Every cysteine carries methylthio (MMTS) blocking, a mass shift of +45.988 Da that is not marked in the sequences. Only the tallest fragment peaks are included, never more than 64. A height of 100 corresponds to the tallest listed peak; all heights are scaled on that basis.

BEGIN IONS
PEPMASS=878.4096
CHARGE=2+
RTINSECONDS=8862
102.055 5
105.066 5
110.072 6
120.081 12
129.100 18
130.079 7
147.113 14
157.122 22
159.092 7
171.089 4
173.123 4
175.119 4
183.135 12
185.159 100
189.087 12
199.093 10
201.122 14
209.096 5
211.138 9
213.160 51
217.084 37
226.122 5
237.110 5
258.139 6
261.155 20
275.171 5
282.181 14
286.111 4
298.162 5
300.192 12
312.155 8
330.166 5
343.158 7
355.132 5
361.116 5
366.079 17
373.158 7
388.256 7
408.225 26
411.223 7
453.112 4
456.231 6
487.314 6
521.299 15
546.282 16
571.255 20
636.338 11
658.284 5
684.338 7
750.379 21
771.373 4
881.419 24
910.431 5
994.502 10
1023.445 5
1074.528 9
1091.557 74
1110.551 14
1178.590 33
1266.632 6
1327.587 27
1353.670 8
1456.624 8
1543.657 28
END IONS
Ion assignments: 102.055 imm E | 120.081 imm F | 147.113 y_1 | 189.087 internal SE-28 | 201.122 internal LS | 213.160 b_2 | 217.084 internal SE | 261.155 y_2 | 282.181 b_3-18 | 300.192 b_3 | 312.155 internal LSE-18 | 330.166 internal LSE | 361.116 internal MND | 366.079 internal SEC | 408.225 y_3 | 411.223 b_4-18 | 453.112 internal SECS | 456.231 internal PLMN | 546.282 y_9^2+ | 571.255 internal PLMND | 636.338 y_5 | 684.338 internal PLMNDI | 750.379 y_6 | 881.419 y_7 | 994.502 y_8 | 1074.528 y_9-17 | 1091.557 y_9 | 1178.590 y_10 | 1327.587 y_11 | 1456.624 y_12 | 1543.657 y_13
Candidates:
- VLSECSPLMNDIFNK 99%
PTMs: only the fixed ones | Calculated mass: 1754.8041 Da | Error: +0.3 ppm | Explained intensity: 63% | Protein's organism: Gallus gallus | Order not fixed by the main ion series: V1-L2, D11-I12

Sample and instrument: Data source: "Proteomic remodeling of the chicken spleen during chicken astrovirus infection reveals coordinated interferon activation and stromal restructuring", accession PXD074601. The sample under study is from Gallus gallus. Spleen homogenized in SDS buffer, FASP digestion with trypsin/LysC after TCEP reduction and MMTS alkylation; nanoAcquity UPLC RP-18 160 min gradient, Q Exactive, data-dependent top-12 MS/MS, label-free quantification. Sample conditions: strain: specific-pathogen-free White Leghorn; material: spleen; time: 4 days post-infection. Cleavage enzyme: trypsin. Instrument for these spectra: Q Exactive.